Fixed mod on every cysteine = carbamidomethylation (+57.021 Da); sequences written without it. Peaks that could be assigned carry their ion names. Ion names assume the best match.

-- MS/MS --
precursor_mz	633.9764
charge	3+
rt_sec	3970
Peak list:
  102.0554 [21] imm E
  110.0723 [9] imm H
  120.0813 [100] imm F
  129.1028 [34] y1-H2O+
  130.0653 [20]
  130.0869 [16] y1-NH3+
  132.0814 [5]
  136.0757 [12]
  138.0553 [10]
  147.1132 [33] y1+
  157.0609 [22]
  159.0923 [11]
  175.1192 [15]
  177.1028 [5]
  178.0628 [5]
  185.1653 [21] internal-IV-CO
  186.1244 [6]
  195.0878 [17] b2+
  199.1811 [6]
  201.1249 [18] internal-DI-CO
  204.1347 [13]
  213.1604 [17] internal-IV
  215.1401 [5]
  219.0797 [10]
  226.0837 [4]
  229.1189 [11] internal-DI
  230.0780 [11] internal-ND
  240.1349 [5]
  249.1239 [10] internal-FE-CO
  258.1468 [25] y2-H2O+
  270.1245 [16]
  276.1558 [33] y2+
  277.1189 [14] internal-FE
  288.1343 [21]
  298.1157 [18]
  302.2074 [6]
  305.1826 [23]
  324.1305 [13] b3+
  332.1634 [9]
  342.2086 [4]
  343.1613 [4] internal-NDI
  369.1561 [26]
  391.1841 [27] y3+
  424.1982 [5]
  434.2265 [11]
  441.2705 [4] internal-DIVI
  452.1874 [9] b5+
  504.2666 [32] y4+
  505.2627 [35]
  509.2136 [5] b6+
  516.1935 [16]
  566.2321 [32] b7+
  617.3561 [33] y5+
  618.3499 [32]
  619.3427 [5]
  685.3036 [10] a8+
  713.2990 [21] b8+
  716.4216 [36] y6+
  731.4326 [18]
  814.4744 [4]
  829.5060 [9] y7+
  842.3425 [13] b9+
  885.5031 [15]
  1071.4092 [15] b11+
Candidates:
  GHEGAGGFENDIVILDEK 99%
Mods: none | Molecular formula: C82H126N22O30 | Bond coverage: 14 of 17 | From protein: Galactose oxidase (PTTT1_LOCUS2844, A0A8J9X0B7) | Location: 267-284 | Neutral mass: 1898.907 Da | Order taken from the database: G1-H2, G4-A5, N10-D11

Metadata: The sample was prepared from Phaeodactylum tricornutum. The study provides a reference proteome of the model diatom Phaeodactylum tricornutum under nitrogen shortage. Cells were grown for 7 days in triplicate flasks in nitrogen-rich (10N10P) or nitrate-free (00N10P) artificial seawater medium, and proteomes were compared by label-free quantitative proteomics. Experimental condition: strain: Pt1 CCMP2561; material: cells; time: 7 days. Cleaved with trypsin. Instrument used: Q Exactive HF. Fragmentation used: HCD.